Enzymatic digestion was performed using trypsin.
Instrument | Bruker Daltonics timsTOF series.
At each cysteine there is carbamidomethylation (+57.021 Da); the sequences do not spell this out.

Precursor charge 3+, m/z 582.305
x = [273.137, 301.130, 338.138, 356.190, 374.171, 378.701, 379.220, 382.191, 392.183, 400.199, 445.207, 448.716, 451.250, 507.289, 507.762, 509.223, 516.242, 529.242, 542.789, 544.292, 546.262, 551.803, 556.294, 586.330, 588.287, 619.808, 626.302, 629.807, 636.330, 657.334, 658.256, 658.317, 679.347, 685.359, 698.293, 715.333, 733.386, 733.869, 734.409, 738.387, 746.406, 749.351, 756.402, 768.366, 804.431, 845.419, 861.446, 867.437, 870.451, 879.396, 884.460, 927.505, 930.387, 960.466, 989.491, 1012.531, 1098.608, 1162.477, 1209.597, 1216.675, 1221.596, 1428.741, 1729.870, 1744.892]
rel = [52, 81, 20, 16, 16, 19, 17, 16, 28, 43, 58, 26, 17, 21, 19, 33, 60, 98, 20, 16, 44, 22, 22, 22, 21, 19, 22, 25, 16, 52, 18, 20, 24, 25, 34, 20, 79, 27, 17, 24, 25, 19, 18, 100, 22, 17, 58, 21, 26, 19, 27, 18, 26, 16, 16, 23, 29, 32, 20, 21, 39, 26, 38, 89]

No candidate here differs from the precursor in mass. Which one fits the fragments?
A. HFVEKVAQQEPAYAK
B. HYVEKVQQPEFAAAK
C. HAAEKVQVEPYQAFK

Answer B: HYVEKVQQPEFAAAK. Count the b and y ions that match: 1 for A, 16 for B and 2 for C.

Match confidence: very strong
Assigned peaks: y5+ = 507.289, y6+ = 636.330, y7+ = 733.386, y8+ = 861.446, y9+ = 989.491, y11+ = 1216.675, y14++ = 804.431, b2+ = 301.130, b3+ = 400.199, b4+ = 529.242, b5+ = 657.334, b6+ = 756.402, b6++ = 378.701, b7+ = 884.460, b8+ = 1012.531, b10++ = 619.808, b3-H2O+ = 382.191, b6-H2O+ = 738.387, b7-NH3+ = 867.437, b10-NH3+ = 1221.596, a2+ = 273.137, precursor+ = 1744.892, internal-VQQ = 356.190, internal-PEF = 374.171, internal-YVE = 392.183, internal-PEFA = 445.207, internal-PEFAA = 516.242